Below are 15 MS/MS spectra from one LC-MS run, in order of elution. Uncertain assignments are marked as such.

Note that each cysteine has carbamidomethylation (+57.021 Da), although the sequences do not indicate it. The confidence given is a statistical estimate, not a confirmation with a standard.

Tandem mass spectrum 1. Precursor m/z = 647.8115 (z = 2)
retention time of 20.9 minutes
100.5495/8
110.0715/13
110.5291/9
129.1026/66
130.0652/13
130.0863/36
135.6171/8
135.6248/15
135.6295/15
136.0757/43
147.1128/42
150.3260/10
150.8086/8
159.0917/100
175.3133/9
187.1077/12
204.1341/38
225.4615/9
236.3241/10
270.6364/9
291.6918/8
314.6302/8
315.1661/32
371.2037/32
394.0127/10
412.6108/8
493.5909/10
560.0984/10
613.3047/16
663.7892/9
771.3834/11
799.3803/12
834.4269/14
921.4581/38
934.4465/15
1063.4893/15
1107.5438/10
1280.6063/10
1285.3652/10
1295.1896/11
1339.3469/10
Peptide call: RVDQNWYEGK
How sure: 90%
Mods: none; Calculated monoisotopic mass: 1293.6102 Da; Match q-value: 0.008
Identified fragments:
100.5495/8 unassigned
110.0715/13 unassigned
110.5291/9 unassigned
129.1026/66 y1-H2O
130.0652/13 unassigned
130.0863/36 y1-NH3
135.6171/8 unassigned
135.6248/15 unassigned
135.6295/15 unassigned
136.0757/43 imm. Y
147.1128/42 y1
150.3260/10 unassigned
150.8086/8 unassigned
159.0917/100 imm. W
175.3133/9 unassigned
187.1077/12 y2-NH3
204.1341/38 y2
225.4615/9 unassigned
236.3241/10 unassigned
270.6364/9 unassigned
291.6918/8 unassigned
314.6302/8 unassigned
315.1661/32 y3-H2O
371.2037/32 b3
394.0127/10 unassigned
412.6108/8 unassigned
493.5909/10 unassigned
560.0984/10 unassigned
613.3047/16 b5
663.7892/9 unassigned
771.3834/11 a6
799.3803/12 b6
834.4269/14 unassigned
921.4581/38 unassigned
934.4465/15 unassigned
1063.4893/15 unassigned
1107.5438/10 unassigned
1280.6063/10 unassigned
1285.3652/10 unassigned
1295.1896/11 unassigned
1339.3469/10 unassigned

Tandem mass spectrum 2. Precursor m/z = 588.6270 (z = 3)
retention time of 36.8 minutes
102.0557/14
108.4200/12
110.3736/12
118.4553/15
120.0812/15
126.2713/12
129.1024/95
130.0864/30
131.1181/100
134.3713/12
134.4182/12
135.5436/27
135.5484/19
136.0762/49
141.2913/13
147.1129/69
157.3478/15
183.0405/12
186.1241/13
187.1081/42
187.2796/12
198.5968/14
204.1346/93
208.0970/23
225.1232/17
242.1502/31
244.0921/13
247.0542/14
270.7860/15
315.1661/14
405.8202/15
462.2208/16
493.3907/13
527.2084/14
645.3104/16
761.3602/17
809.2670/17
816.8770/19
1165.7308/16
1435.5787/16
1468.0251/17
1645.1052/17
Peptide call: none found

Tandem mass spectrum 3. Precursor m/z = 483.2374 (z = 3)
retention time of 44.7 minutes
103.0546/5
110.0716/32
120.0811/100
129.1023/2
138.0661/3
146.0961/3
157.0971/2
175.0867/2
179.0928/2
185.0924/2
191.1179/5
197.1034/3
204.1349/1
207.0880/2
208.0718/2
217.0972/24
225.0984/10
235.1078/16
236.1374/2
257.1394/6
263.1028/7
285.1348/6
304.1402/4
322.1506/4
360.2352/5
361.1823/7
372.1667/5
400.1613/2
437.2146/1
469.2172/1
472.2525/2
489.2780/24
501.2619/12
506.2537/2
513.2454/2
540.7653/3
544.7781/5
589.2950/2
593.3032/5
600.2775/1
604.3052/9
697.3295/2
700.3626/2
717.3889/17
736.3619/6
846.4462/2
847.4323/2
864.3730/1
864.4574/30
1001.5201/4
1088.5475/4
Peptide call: FDPSHFLDERGK
How sure: 99%
Mods: none; Calculated monoisotopic mass: 1446.6892 Da; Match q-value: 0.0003
Identified fragments:
103.0546/5 unassigned
110.0716/32 imm. H
120.0811/100 imm. F
129.1023/2 y1-H2O
138.0661/3 unassigned
146.0961/3 unassigned
157.0971/2 PS-CO internal
175.0867/2 unassigned
179.0928/2 unassigned
185.0924/2 PS internal
191.1179/5 unassigned
197.1034/3 SH-CO internal
204.1349/1 y2
207.0880/2 SH-H2O internal
208.0718/2 unassigned
217.0972/24 unassigned
225.0984/10 SH internal
235.1078/16 a2
236.1374/2 y4-H2O++
257.1394/6 HF-CO internal
263.1028/7 b2
285.1348/6 HF internal
304.1402/4 PSH-H2O internal
322.1506/4 PSH internal
360.2352/5 y3
361.1823/7 unassigned
372.1667/5 SHF internal
400.1613/2 unassigned
437.2146/1 unassigned
469.2172/1 PSHF internal
472.2525/2 y4-NH3
489.2780/24 y4
501.2619/12 y8++
506.2537/2 unassigned
513.2454/2 HFLD internal
540.7653/3 unassigned
544.7781/5 y9++
589.2950/2 unassigned
593.3032/5 y10++
600.2775/1 unassigned
604.3052/9 y5
697.3295/2 PSHFLD internal
700.3626/2 y6-NH3
717.3889/17 y6
736.3619/6 unassigned
846.4462/2 y7-H2O
847.4323/2 y7-NH3
864.3730/1 unassigned
864.4574/30 y7
1001.5201/4 y8
1088.5475/4 y9

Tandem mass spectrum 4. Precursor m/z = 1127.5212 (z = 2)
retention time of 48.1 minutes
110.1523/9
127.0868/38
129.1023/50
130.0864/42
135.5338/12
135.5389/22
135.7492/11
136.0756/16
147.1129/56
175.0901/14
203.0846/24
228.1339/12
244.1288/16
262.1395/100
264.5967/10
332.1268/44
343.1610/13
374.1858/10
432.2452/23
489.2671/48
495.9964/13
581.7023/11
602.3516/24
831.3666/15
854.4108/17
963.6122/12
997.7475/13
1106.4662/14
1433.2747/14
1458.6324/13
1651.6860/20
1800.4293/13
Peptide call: unassigned

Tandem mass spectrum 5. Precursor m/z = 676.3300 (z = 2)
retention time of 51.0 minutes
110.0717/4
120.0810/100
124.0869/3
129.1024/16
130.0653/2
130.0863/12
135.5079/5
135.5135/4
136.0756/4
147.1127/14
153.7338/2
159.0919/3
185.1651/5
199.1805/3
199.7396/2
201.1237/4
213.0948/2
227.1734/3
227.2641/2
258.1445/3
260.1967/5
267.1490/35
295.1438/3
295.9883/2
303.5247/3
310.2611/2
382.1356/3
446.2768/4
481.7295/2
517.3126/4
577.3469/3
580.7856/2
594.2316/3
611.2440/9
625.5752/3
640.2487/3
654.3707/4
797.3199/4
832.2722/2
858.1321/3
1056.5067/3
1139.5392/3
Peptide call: unassigned

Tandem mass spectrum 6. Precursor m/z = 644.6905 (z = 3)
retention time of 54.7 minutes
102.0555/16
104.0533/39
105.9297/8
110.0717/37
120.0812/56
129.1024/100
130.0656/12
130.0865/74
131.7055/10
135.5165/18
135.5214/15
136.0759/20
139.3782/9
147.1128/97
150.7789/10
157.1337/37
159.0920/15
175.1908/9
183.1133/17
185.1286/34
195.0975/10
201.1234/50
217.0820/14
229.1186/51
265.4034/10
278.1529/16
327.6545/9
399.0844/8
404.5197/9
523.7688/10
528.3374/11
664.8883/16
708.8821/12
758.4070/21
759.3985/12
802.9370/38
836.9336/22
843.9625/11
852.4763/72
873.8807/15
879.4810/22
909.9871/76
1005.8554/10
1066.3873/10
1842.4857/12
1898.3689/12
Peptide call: IDVFEREEVGGRLATLK
How sure: 90%
Mods: none; Calculated monoisotopic mass: 1931.0476 Da; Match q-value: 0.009
Identified fragments:
102.0555/16 imm. E
104.0533/39 unassigned
105.9297/8 unassigned
110.0717/37 unassigned
120.0812/56 imm. F
129.1024/100 y1-H2O
130.0656/12 unassigned
130.0865/74 y1-NH3
131.7055/10 unassigned
135.5165/18 unassigned
135.5214/15 unassigned
136.0759/20 unassigned
139.3782/9 unassigned
147.1128/97 y1
150.7789/10 unassigned
157.1337/37 LA-CO internal
159.0920/15 unassigned
175.1908/9 unassigned
183.1133/17 unassigned
185.1286/34 LA internal
195.0975/10 unassigned
201.1234/50 a2
217.0820/14 unassigned
229.1186/51 b2
265.4034/10 unassigned
278.1529/16 unassigned
327.6545/9 unassigned
399.0844/8 unassigned
404.5197/9 unassigned
523.7688/10 unassigned
528.3374/11 y5-NH3
664.8883/16 y12++
708.8821/12 unassigned
758.4070/21 unassigned
759.3985/12 unassigned
802.9370/38 y14++
836.9336/22 b15++
843.9625/11 y15-NH3++
852.4763/72 y15++
873.8807/15 unassigned
879.4810/22 unassigned
909.9871/76 y16++
1005.8554/10 unassigned
1066.3873/10 unassigned
1842.4857/12 unassigned
1898.3689/12 unassigned

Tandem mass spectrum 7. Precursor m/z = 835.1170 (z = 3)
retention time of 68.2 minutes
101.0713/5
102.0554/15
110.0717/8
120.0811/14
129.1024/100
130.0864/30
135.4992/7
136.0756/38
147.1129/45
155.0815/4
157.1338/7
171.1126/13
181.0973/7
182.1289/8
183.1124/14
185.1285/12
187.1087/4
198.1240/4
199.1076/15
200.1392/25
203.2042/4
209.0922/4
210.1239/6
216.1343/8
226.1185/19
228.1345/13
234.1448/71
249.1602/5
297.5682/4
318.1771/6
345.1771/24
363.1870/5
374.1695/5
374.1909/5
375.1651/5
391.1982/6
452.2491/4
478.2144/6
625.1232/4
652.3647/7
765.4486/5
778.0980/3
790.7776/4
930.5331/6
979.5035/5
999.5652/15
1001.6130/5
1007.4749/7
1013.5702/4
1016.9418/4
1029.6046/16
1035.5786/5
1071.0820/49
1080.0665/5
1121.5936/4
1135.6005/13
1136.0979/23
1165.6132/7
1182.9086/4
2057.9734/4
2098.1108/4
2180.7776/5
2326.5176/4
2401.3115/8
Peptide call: LAIAERYLVPQARTLCGLDESK
How sure: 90%
Mods: only the fixed ones; Calculated monoisotopic mass: 2502.3264 Da; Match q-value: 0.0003
Identified fragments:
101.0713/5 imm. Q
102.0554/15 imm. E
110.0717/8 unassigned
120.0811/14 unassigned
129.1024/100 y1-H2O
130.0864/30 y1-NH3
135.4992/7 unassigned
136.0756/38 imm. Y
147.1129/45 y1
155.0815/4 unassigned
157.1338/7 a2
171.1126/13 GL internal
181.0973/7 unassigned
182.1289/8 unassigned
183.1124/14 unassigned
185.1285/12 b2
187.1087/4 unassigned
198.1240/4 PQ-CO internal
199.1076/15 unassigned
200.1392/25 unassigned
203.2042/4 unassigned
209.0922/4 unassigned
210.1239/6 unassigned
216.1343/8 y2-H2O
226.1185/19 PQ internal
228.1345/13 unassigned
234.1448/71 y2
249.1602/5 unassigned
297.5682/4 unassigned
318.1771/6 unassigned
345.1771/24 y3-H2O
363.1870/5 y3
374.1695/5 unassigned
374.1909/5 unassigned
375.1651/5 unassigned
391.1982/6 unassigned
452.2491/4 unassigned
478.2144/6 y4
625.1232/4 unassigned
652.3647/7 unassigned
765.4486/5 unassigned
778.0980/3 unassigned
790.7776/4 unassigned
930.5331/6 b8
979.5035/5 unassigned
999.5652/15 unassigned
1001.6130/5 a9
1007.4749/7 unassigned
1013.5702/4 b18++
1016.9418/4 unassigned
1029.6046/16 b9
1035.5786/5 unassigned
1071.0820/49 b19++
1080.0665/5 unassigned
1121.5936/4 unassigned
1135.6005/13 b20++
1136.0979/23 b20++ isotope
1165.6132/7 unassigned
1182.9086/4 unassigned
2057.9734/4 unassigned
2098.1108/4 unassigned
2180.7776/5 unassigned
2326.5176/4 unassigned
2401.3115/8 unassigned

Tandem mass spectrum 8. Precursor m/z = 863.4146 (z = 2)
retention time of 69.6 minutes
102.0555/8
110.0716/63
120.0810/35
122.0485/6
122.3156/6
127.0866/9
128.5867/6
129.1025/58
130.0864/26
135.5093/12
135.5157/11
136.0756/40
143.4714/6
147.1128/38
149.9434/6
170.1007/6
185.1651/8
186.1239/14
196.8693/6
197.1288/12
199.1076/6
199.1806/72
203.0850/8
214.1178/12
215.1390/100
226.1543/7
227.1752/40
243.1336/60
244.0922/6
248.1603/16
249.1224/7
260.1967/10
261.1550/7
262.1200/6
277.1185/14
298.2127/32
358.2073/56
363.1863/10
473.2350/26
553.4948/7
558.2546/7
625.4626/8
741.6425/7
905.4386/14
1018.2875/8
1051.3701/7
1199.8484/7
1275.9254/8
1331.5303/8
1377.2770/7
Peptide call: LIAMYNDGAEVWDTK
How sure: 75%
Close rivals: other (25%)
Identified fragments:
102.0555/8 imm. E
110.0716/63 unassigned
120.0810/35 unassigned
122.0485/6 unassigned
122.3156/6 unassigned
127.0866/9 unassigned
128.5867/6 unassigned
129.1025/58 y1-H2O
130.0864/26 y1-NH3
135.5093/12 unassigned
135.5157/11 unassigned
136.0756/40 imm. Y
143.4714/6 unassigned
147.1128/38 y1
149.9434/6 unassigned
170.1007/6 unassigned
185.1651/8 unassigned
186.1239/14 unassigned
196.8693/6 unassigned
197.1288/12 unassigned
199.1076/6 unassigned
199.1806/72 a2
203.0850/8 unassigned
214.1178/12 unassigned
215.1390/100 unassigned
226.1543/7 unassigned
227.1752/40 b2
243.1336/60 unassigned
244.0922/6 DGA internal
248.1603/16 y2
249.1224/7 unassigned
260.1967/10 unassigned
261.1550/7 unassigned
262.1200/6 unassigned
277.1185/14 unassigned
298.2127/32 b3
358.2073/56 unassigned
363.1863/10 y3
473.2350/26 unassigned
553.4948/7 unassigned
558.2546/7 unassigned
625.4626/8 unassigned
741.6425/7 unassigned
905.4386/14 y8
1018.2875/8 unassigned
1051.3701/7 unassigned
1199.8484/7 unassigned
1275.9254/8 unassigned
1331.5303/8 unassigned
1377.2770/7 unassigned

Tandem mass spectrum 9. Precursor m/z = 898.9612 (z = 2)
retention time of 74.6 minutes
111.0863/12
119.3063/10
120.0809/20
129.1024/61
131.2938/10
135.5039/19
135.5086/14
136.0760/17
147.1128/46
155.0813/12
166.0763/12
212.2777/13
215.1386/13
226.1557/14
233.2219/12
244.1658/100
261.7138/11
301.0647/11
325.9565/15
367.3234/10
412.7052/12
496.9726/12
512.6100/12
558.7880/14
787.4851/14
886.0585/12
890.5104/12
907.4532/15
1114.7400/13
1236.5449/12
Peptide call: no peptide assigned

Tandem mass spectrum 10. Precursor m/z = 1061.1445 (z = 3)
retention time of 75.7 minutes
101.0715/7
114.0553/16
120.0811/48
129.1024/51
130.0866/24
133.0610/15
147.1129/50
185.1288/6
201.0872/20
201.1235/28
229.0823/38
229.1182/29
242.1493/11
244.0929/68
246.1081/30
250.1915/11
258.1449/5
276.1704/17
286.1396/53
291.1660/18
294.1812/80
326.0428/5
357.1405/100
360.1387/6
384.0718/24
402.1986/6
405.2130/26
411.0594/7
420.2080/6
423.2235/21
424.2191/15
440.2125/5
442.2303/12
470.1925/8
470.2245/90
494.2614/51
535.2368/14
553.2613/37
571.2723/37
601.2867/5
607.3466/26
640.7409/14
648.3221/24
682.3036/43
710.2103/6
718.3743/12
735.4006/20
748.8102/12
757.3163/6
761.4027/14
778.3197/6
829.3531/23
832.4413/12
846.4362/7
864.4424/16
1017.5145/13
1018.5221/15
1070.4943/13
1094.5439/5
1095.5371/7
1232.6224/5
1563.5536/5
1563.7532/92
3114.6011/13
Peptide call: no confident match

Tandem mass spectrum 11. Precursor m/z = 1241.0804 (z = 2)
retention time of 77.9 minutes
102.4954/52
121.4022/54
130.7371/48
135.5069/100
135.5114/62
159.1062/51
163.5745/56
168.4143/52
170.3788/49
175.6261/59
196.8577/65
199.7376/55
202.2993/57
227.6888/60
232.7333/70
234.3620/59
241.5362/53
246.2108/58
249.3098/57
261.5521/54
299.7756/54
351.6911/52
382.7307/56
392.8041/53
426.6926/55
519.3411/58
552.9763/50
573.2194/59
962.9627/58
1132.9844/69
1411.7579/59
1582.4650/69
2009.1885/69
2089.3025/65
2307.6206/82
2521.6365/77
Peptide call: unassigned

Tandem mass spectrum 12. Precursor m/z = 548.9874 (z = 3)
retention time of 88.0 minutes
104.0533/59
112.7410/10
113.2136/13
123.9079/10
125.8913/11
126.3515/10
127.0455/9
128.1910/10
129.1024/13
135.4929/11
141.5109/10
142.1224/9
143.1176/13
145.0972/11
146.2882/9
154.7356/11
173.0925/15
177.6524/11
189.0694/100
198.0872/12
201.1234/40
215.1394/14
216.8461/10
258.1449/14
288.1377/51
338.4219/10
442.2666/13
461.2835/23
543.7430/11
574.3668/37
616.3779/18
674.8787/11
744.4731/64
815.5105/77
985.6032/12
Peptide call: MGVITASGLAGLLSARK
How sure: 90%
Mods: none; Calculated monoisotopic mass: 1643.9393 Da; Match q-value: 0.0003
Identified fragments:
104.0533/59 imm. M
112.7410/10 unassigned
113.2136/13 unassigned
123.9079/10 unassigned
125.8913/11 unassigned
126.3515/10 unassigned
127.0455/9 unassigned
128.1910/10 unassigned
129.1024/13 y1-H2O
135.4929/11 unassigned
141.5109/10 unassigned
142.1224/9 unassigned
143.1176/13 unassigned
145.0972/11 TA-CO internal
146.2882/9 unassigned
154.7356/11 unassigned
173.0925/15 TA internal
177.6524/11 unassigned
189.0694/100 b2
198.0872/12 unassigned
201.1234/40 LS internal
215.1394/14 IT internal
216.8461/10 unassigned
258.1449/14 SGL internal
288.1377/51 b3
338.4219/10 unassigned
442.2666/13 unassigned
461.2835/23 y4
543.7430/11 unassigned
574.3668/37 y5
616.3779/18 unassigned
674.8787/11 unassigned
744.4731/64 y7
815.5105/77 y8
985.6032/12 unassigned

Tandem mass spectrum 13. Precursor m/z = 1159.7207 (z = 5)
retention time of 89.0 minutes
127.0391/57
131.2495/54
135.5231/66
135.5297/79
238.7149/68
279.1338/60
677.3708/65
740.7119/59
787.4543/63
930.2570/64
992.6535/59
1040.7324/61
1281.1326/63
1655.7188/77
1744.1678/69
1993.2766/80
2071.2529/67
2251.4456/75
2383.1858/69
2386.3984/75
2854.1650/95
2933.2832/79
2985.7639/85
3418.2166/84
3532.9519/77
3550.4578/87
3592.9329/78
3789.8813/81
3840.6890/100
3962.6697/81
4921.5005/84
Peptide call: unassigned

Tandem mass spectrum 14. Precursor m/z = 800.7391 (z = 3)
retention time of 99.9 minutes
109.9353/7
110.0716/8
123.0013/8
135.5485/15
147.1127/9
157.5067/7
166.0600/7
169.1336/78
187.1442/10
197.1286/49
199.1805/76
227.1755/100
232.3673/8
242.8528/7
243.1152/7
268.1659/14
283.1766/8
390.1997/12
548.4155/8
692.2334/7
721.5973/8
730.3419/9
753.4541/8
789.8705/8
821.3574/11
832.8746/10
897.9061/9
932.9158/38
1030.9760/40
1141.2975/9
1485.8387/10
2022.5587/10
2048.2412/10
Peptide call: LLIPVAEGMNEIWLRCDNEK
How sure: 90%
Mods: only the fixed ones; Calculated monoisotopic mass: 2399.1977 Da; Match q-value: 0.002
Identified fragments:
109.9353/7 unassigned
110.0716/8 unassigned
123.0013/8 unassigned
135.5485/15 unassigned
147.1127/9 y1
157.5067/7 unassigned
166.0600/7 unassigned
169.1336/78 PV-CO internal
187.1442/10 unassigned
197.1286/49 PV internal
199.1805/76 a2
227.1755/100 b2
232.3673/8 unassigned
242.8528/7 unassigned
243.1152/7 unassigned
268.1659/14 PVA internal
283.1766/8 unassigned
390.1997/12 y3
548.4155/8 unassigned
692.2334/7 unassigned
721.5973/8 unassigned
730.3419/9 y11-NH3++
753.4541/8 unassigned
789.8705/8 unassigned
821.3574/11 y6
832.8746/10 y13++
897.9061/9 unassigned
932.9158/38 y15++
1030.9760/40 y17++
1141.2975/9 unassigned
1485.8387/10 unassigned
2022.5587/10 unassigned
2048.2412/10 unassigned

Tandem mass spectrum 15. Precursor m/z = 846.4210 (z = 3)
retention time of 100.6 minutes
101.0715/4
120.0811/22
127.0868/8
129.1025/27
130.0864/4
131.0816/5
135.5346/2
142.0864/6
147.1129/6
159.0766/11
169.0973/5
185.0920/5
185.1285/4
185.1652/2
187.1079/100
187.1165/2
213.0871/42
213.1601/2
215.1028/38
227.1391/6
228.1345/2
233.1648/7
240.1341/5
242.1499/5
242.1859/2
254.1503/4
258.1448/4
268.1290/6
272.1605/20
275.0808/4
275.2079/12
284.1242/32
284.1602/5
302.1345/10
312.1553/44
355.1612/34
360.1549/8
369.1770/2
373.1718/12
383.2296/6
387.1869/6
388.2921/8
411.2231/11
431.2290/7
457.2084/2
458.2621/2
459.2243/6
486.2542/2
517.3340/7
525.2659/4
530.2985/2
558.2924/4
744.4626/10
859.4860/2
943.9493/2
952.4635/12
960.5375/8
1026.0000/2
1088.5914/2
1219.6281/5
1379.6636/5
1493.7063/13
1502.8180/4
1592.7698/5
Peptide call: no reliable match

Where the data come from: The biological material was derived from Mus musculus. Sample details: fraction: SAX fraction pH 3. Proteins were cut into peptides with trypsin. Fragmentation = HCD.